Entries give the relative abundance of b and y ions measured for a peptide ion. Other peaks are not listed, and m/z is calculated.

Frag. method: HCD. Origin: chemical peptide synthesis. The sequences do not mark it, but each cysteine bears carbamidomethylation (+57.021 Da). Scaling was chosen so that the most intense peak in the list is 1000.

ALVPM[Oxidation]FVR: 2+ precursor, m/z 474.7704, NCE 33
[
175.119  135 y1
185.128  1000 b2
274.187  24 y2
284.197  45 b3
284.649  5 y4^2+
333.176  798 y5^2+
382.710  35 y6^2+
421.256  163 y3
568.291  156 y4
665.344  919 y5
764.412  137 y6
]

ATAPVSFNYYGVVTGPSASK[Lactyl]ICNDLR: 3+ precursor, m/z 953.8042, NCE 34
[
173.092  133 b2
175.119  945 y1
244.129  169 b3
288.203  1000 y2
341.182  302 b4
517.273  184 y4
574.790  172 y9^2+
695.343  271 y12^2+
1171.542  234 b11
1389.679  814 y12
]

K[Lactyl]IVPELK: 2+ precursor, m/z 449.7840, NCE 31
[
147.113  529 y1
260.197  521 y2
314.207  605 b2
349.726  35 y6^2+
389.239  197 y3
413.276  354 b3
486.292  838 y4
510.329  32 b4
585.361  1000 y5
639.371  72 b5
698.445  320 y6
752.455  71 b6
]

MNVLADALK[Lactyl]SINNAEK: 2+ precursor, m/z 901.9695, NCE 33
[
147.113  52 y1
246.091  1000 b2
276.155  43 y2
345.159  526 b3
347.193  58 y3
458.243  30 b4
461.235  99 y4
529.280  28 b5
575.278  241 y5
644.307  21 b6
688.362  101 y6
715.344  37 b7
775.394  363 y7
828.428  11 b8
975.511  259 y8
1028.544  24 b9
1088.595  141 y9
1159.632  117 y10
1274.659  180 y11
1345.696  205 y12
1458.780  97 y13
1557.848  8 y14
]

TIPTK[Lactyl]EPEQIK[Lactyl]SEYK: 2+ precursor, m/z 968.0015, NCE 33
[
147.113  176 y1
215.139  37 b2
526.251  92 y4
705.380  50 b11^2+
726.367  24 y5
812.409  33 y12^2+
967.509  114 y7
968.494  1000 b8
1096.552  218 y8
1209.636  245 b10
1409.752  61 b11
1623.811  51 y12
1788.890  96 b14
]

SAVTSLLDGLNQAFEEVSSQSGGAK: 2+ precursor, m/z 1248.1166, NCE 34
[
147.113  587 y1
218.150  313 y2
258.145  579 b3
359.193  508 b4
419.225  568 y5
634.315  315 y7
721.348  1000 y8
820.416  381 y9
1225.570  826 y12
]

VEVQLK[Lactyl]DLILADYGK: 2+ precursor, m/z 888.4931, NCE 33
[
147.113  199 y1
204.134  236 y2
229.118  1000 b2
328.187  237 b3
367.198  380 y3
456.245  142 b4
482.225  281 y4
553.262  388 y5
569.329  87 b5
666.346  484 y6
769.445  46 b6
779.430  216 y7
892.514  137 y8
1007.541  347 y9
1207.657  354 y10
1320.741  249 y11
1448.800  71 y12
]

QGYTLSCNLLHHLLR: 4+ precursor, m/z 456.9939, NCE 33
[
175.119  957 y1
186.087  192 b2
269.677  318 y4^2+
288.203  936 y2
338.206  801 y5^2+
349.151  216 b3
394.748  138 y6^2+
401.287  345 y3
450.198  279 b4
451.290  182 y7^2+
508.312  202 y8^2+
538.346  1000 y4
588.327  242 y9^2+
631.843  493 y10^2+
675.405  873 y5
788.489  477 y6
1015.616  134 y8
]

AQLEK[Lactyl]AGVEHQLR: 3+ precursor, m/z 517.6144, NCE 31
[
175.119  1000 y1
200.103  444 b2
288.203  77 y2
313.187  22 b3
321.676  8 b5^2+
341.685  61 y5^2+
416.262  83 y3
419.730  165 y7^2+
435.240  39 b8^2+
442.230  55 b4
455.249  265 y8^2+
553.320  156 y4
555.307  334 y9^2+
619.828  536 y10^2+
642.346  6 b5
676.370  226 y11^2+
682.363  250 y5
713.383  33 b6
740.399  14 y12^2+
770.404  6 b7
838.453  306 y7
909.490  167 y8
1109.606  100 y9
]

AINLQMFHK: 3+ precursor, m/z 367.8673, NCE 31
[
142.589  17 y2^2+
147.113  394 y1
185.128  649 b2
216.124  5 y3^2+
281.644  13 y4^2+
284.172  478 y2
299.171  262 b3
345.673  106 y5^2+
402.215  305 y6^2+
412.255  56 b4
431.240  374 y3
459.237  771 y7^2+
515.779  276 y8^2+
562.281  647 y4
671.354  6 b6
690.339  1000 y5
803.423  290 y6
917.466  179 y7
]

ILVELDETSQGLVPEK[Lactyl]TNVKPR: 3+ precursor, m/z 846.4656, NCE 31
[
175.119  1000 y1
227.175  636 b2
272.172  171 y2
326.244  69 b3
357.716  10 y6^2+
400.267  64 y3
455.286  44 b4
457.775  11 y7^2+
522.296  24 y8^2+
570.822  228 y9^2+
620.356  112 y10^2+
705.409  55 y12^2+
812.954  31 y14^2+
914.542  51 y7
928.000  14 y16^2+
985.513  79 y17^2+
1069.565  14 b19^2+
1106.576  123 y19^2+
1140.637  705 y9
1156.111  69 y20^2+
1185.600  47 b11
1212.653  14 y21^2+
1239.706  146 y10
1298.684  12 b12
1352.790  6 y11
1409.811  4 y12
]

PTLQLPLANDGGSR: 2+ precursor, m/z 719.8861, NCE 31
[
175.119  505 y1
199.108  291 b2
262.151  79 y2
312.192  193 b3
319.172  42 y3
376.194  153 y4
440.250  324 b4
443.723  109 y9^2+
491.221  49 y5
553.334  128 b5
605.264  55 y6
620.836  21 y12^2+
671.360  5 y13^2+
676.301  55 y7
789.385  6 y8
886.438  1000 y9
999.522  206 y10
1127.580  91 y11
1240.664  42 y12
1341.712  26 y13
]

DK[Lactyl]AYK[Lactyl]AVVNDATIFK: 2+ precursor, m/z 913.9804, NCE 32
[
147.113  316 y1
294.181  333 y2
316.150  1000 b2
387.187  917 b3
407.265  189 y3
454.248  94 y8^2+
508.313  66 y4
579.350  131 y5
694.377  125 y6
750.367  313 b5
756.409  150 y13^2+
808.420  207 y7
840.928  85 b14^2+
856.467  73 y14^2+
907.488  514 y8
920.472  30 b7
1006.557  243 y9
1077.594  408 y10
1277.710  88 y11
1440.773  31 y12
]